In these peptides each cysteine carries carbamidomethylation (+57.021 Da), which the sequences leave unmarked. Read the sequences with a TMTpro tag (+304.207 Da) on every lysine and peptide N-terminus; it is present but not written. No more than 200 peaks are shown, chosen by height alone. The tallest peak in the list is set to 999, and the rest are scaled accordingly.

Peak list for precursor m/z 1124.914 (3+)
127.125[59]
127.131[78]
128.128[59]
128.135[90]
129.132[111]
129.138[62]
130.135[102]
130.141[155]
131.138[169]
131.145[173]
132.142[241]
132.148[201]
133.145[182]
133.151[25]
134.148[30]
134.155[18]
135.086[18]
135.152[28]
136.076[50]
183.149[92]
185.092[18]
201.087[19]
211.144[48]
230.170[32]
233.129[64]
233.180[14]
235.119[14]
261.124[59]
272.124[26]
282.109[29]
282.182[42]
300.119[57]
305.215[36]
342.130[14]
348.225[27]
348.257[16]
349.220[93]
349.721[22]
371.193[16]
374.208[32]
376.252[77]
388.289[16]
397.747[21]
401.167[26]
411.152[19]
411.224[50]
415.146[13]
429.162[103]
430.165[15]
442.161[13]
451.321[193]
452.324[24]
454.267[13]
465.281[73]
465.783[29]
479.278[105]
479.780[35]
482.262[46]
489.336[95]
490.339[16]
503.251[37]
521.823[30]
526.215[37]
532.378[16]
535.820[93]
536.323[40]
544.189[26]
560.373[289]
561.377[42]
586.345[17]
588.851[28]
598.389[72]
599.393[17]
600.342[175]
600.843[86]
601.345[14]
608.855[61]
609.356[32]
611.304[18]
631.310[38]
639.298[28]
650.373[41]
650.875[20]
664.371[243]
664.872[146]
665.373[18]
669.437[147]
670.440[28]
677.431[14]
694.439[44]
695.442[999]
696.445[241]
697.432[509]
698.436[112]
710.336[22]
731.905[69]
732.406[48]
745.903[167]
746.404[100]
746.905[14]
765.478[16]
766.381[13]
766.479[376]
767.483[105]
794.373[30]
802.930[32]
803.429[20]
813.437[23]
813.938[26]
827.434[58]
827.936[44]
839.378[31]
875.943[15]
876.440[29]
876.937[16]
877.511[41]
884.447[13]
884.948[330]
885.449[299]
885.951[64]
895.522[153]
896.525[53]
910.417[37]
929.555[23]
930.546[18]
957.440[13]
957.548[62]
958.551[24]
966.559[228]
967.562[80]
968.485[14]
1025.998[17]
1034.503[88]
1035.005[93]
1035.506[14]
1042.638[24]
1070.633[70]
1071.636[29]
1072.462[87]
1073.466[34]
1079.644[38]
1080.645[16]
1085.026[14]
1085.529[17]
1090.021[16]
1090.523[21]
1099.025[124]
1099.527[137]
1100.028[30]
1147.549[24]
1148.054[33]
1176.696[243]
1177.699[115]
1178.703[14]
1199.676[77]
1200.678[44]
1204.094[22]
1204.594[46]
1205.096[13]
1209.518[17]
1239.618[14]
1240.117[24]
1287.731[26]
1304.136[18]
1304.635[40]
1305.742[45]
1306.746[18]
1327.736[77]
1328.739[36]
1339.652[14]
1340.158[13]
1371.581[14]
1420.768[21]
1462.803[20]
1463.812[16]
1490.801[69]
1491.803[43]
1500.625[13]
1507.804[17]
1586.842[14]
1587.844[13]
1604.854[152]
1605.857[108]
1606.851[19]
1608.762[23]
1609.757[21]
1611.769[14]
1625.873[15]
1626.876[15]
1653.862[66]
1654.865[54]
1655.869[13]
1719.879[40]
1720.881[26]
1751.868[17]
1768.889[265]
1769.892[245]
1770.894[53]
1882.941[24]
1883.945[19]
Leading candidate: ALAHPYLEQYYDPSDEPIAEAPFK, 0.99
PTMs: only the fixed ones
Calculated mass: 3371.7211 Da
Share of listed intensity explained: 92%
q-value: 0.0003
Protein match: Mitogen-activated protein kinase 1 (Mapk1, P63085)
Position in protein: 305-328
Observed mass: 3371.720 Da
Residues whose order the peaks leave open: none
Assignments: y3 at 695.442, b4 at 697.432, y4 at 766.479, b12^2+ at 884.948, b12^2+ isotope at 885.449, b3 at 560.373, b12 at 1768.889, b12 isotope at 1769.892, y8 at 1176.696, b9^2+ at 664.371, y3 isotope at 696.445, tag reporter at 132.142, y6 at 966.559, tag reporter at 132.148, y1 at 451.321, tag reporter at 133.145, b8^2+ at 600.342, tag reporter at 131.145, tag reporter at 131.138, b10^2+ at 745.903, tag reporter at 130.141, y5 at 895.522, y12 at 1604.854, a4 at 669.437, b9^2+ isotope at 664.872, b16^2+ isotope at 1099.527, b16^2+ at 1099.025, y8 isotope at 1177.699, b4 isotope at 698.436, tag reporter at 129.132, y12 isotope at 1605.857, b6^2+ at 479.278, y4 isotope at 767.483, internal PSDE at 429.162, tag reporter at 130.135, b10^2+ isotope at 746.404, b2 at 489.336, b7^2+ at 535.820, b15^2+ isotope at 1035.005, b4^2+ at 349.220, internal PI-28 at 183.149, tag reporter at 128.135, b15^2+ at 1034.503, b8^2+ isotope at 600.843, y6 isotope at 967.562, tag reporter at 127.131, b1 at 376.252, b8 at 1199.676, b9 at 1327.736, y2 at 598.389, b7 at 1070.633, b10 at 1490.801, b11 at 1653.862, b12^2+ 2nd isotope at 885.951, internal PY-28 at 233.129, tag reporter at 129.138, b6 at 957.548, tag reporter at 127.125, internal PY at 261.124, tag reporter at 128.128, b11^2+ at 827.434, internal DPS at 300.119, b11 isotope at 1654.865, b12 2nd isotope at 1770.894, y5 isotope at 896.525, internal EPIA at 411.224, imm. Y at 136.076, internal PI at 211.144, b18^2+ isotope at 1204.594, internal PIAEA at 482.262, y9 at 1305.742, b8 isotope at 1200.678, b11^2+ isotope at 827.936, b10 isotope at 1491.803, b3 isotope at 561.377, internal PIA at 282.182, y5-18 at 877.511, y13 at 1719.879, b7^2+ isotope at 536.323, b20^2+ isotope at 1304.635, y7 at 1079.644, internal PYLEQ at 631.310, internal PYLE at 503.251, internal PSDEP at 526.215, b9 isotope at 1328.739, cleaved tag at 305.215, b6^2+ isotope at 479.780, b17^2+ isotope at 1148.054, internal PYL at 374.208, y12^2+ at 802.930, internal PYLEQY at 794.373, tag reporter at 134.148, b16^2+ 2nd isotope at 1100.028, internal DPS-18 at 282.109, b12-17^2+ at 876.440, b7 isotope at 1071.636, a4 isotope at 670.440, tag reporter at 135.152, internal PSDEPI at 639.298, y8^2+ at 588.851, y3^2+ at 348.225, internal AEA at 272.124, y9-18 at 1287.731, y13 isotope at 1720.881, tag reporter at 133.151, b6 isotope at 958.551, b19^2+ isotope at 1240.117, y1 isotope at 452.324, b17^2+ at 1147.549, a7 at 1042.638, y14 at 1882.941, a6 at 929.555, b18^2+ at 1204.094, b4^2+ isotope at 349.721, y10 at 1420.768, b16-18^2+ isotope at 1090.523, b5^2+ at 397.747, a10 at 1462.803, y12^2+ isotope at 803.429, internal AE at 201.087, y12 2nd isotope at 1606.851, y14 isotope at 1883.945, b9^2+ 2nd isotope at 665.373, y9 isotope at 1306.746, b20^2+ at 1304.136, internal PS at 185.092, tag reporter at 134.155, y11 at 1507.804, y2 isotope at 599.393, b15-17^2+ at 1025.998, b12-17 at 1751.868, a3 at 532.378, y7 isotope at 1080.645, internal LEQ at 371.193, a10 isotope at 1463.812, b16-18^2+ at 1090.021, a1 at 348.257, b12-17^2+ isotope at 876.937, b2 isotope at 490.339, internal PSDE isotope at 430.165, b12-18^2+ at 875.943, a11 isotope at 1626.876, a11 at 1625.873, y8 2nd isotope at 1178.703, y3-18 at 677.431, b10^2+ 2nd isotope at 746.905, b14-17^2+ at 968.485, internal HP at 235.119, y12-18 at 1586.842, b19^2+ at 1239.618, b15^2+ 2nd isotope at 1035.506, b21^2+ at 1339.652, internal DEP at 342.130, b8^2+ 2nd isotope at 601.345, b18^2+ 2nd isotope at 1205.096, internal YYD at 442.161, internal DPSD at 415.146, b21^2+ isotope at 1340.158, y12-18 isotope at 1587.844, b11 2nd isotope at 1655.869

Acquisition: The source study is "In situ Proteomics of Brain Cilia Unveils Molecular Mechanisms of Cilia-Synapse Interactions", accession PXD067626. The material is from Mus musculus. Proteolysis: trypsin. Fragmentation technique: HCD.